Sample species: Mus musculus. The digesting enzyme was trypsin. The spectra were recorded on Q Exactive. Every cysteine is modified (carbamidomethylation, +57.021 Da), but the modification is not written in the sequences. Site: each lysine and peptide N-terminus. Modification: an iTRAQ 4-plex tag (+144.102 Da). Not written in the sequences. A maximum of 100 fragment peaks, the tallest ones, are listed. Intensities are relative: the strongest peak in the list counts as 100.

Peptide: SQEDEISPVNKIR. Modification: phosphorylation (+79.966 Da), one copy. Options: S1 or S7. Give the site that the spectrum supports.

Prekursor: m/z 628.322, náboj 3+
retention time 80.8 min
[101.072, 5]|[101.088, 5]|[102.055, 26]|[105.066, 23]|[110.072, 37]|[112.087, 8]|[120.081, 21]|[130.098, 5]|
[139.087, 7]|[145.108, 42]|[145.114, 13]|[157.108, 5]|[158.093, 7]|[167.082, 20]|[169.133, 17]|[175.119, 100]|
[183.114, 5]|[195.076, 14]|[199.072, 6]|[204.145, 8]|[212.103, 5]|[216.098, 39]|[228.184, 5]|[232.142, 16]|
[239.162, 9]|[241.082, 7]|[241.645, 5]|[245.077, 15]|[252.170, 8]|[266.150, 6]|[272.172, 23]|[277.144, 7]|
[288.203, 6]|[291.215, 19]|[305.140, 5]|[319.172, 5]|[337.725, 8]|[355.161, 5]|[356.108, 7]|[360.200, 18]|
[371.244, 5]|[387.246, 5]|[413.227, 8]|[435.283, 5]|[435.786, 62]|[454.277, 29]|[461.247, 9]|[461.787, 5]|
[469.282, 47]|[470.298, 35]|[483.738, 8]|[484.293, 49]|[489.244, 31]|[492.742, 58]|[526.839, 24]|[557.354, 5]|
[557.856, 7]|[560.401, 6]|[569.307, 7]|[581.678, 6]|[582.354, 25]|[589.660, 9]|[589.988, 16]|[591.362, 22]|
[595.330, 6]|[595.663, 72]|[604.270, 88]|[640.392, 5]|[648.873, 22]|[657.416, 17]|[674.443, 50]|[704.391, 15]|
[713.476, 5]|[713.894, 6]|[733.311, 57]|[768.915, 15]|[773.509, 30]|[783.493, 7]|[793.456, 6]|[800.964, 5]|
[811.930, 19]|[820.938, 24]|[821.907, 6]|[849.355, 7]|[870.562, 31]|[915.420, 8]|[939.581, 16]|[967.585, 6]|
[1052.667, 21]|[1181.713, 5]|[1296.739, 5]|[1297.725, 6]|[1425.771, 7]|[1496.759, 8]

The residue carrying it is S7: SQEDEIS[+79.9663]PVNKIR. Ion(s) b3+ at 489.244, b4+ at 604.270 and b5+ at 733.311: match for S7, no match for S1.

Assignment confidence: almost certain
Ions assigned: 175.119 = y1+ +R | 288.203 = y2+ +I | 560.401 = y3+ +K | 674.443 = y4+ +N | 337.725 = y4++ | 773.509 = y5+ +V | 870.562 = y6+ +P | 435.786 = y6++ | 232.142 = b1+ +S | 360.200 = b2+ +Q | 489.244 = b3+ +E | 604.270 = b4+ +D | 733.311 = b5+ +E | 157.108 = y1-H2O+ | 158.093 = y1-NH3+ | 657.416 = y4-NH3+ | 939.581 = y7-H3PO4+ | 470.298 = y7-H3PO4++ | 1052.667 = y8-H3PO4+ | 526.839 = y8-H3PO4++ | 1181.713 = y9-H3PO4+ | 591.362 = y9-H3PO4++ | 1296.739 = y10-H3PO4+ | 648.873 = y10-H3PO4++ | 1425.771 = y11-H3PO4+ | 915.420 = b7-H3PO4+ | 204.145 = a1+ | 461.247 = a3+ | 595.663 = p-H3PO4+++ | 245.077 = int(ED) | 387.246 = int(NK) | 101.072 = immonium Q | 102.055 = immonium E | 112.087 = immonium R-NH3 | 145.108 = intact tag